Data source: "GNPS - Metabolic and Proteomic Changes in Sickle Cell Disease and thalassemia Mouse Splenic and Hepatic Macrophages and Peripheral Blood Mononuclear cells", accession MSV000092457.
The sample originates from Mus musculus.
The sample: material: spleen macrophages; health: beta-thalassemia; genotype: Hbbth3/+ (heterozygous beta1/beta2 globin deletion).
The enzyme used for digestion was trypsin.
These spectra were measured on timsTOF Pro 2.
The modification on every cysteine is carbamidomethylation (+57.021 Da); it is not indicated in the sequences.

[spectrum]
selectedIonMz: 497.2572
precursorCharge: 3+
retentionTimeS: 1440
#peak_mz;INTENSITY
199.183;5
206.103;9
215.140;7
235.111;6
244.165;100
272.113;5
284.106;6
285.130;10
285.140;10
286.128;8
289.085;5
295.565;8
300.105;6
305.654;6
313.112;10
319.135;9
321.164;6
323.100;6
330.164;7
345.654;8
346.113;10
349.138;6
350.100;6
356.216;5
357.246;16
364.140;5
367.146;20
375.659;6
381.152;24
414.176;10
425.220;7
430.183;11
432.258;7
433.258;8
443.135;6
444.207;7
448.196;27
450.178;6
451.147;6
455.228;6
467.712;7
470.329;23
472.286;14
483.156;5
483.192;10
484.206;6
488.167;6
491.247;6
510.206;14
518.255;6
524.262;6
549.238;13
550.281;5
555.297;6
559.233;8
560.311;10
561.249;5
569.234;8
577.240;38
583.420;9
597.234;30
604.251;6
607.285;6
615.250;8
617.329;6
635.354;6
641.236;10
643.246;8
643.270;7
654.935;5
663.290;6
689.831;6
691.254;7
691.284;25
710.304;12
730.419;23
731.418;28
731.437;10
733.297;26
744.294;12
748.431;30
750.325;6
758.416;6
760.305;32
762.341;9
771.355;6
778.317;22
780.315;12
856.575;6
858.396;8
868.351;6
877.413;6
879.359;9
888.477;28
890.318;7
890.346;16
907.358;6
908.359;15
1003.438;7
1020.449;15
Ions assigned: y2 = 244.165, y3 = 357.246, y4 = 470.329, y5 = 583.420, b3 = 448.196, b4 = 577.240, b5 = 691.284, b6 = 778.317, b7 = 907.358, b8 = 1020.449, b3-H2O = 430.183, b4-H2O = 559.233, b6-H2O = 760.305, b6-NH3²⁺ = 381.152, b7-NH3 = 890.318, a5 = 663.290, a6 = 750.325, a7 = 879.359, int(SEL) = 330.164, int(ELL) = 356.216, int(FHE) = 414.176, int(NSEL) = 444.207
Candidate peptides:
  YFHENSELLIPK (99%)
Mods: none
Elemental formula: C70H104N16O20
Intensity explained: 36%
Cleavages seen: 8 of 11
Measured neutral mass: 1488.750 Da
Order not fixed by the main ion series: Y1-H3, P11-K12